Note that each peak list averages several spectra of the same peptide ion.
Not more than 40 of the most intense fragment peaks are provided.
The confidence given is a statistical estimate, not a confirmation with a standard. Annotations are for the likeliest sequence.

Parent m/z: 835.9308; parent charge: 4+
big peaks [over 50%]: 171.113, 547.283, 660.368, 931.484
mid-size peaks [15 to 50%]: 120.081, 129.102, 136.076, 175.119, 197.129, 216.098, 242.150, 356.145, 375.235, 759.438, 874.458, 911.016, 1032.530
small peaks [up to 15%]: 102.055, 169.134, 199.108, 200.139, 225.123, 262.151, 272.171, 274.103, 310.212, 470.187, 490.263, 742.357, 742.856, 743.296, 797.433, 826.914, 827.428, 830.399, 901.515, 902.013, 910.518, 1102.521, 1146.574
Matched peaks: imm. E 102.055, int PV-CO 169.134, int IG 171.113, y1 175.119, int PV 197.129, int TP 199.108, int NT 216.098, y2 262.151, int TGD 274.103, int PVL 310.212, int PEE 356.145, y3 375.235, int PEEN 470.187, y4 490.263, y5 547.283, y6 660.368, y14-H2O^2 742.357, y14-NH3^2 742.856, y7 759.438, y8 874.458, y9 931.484, y10 1032.530, y11 1146.574
Potential peptides:
#1 AK[+45.9877]PVLLEPIM[+15.9949]KVEVETPEENTGDVIGDLSR, probability 85%
Molecular formula: C144H242N36O50S2 | Backbone bonds with an ion: 11 of 29 | Protein: Elongation factor G (fusA, P0A6M8)

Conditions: Organism: Escherichia coli. The technique used to fragment the peptides was HCD.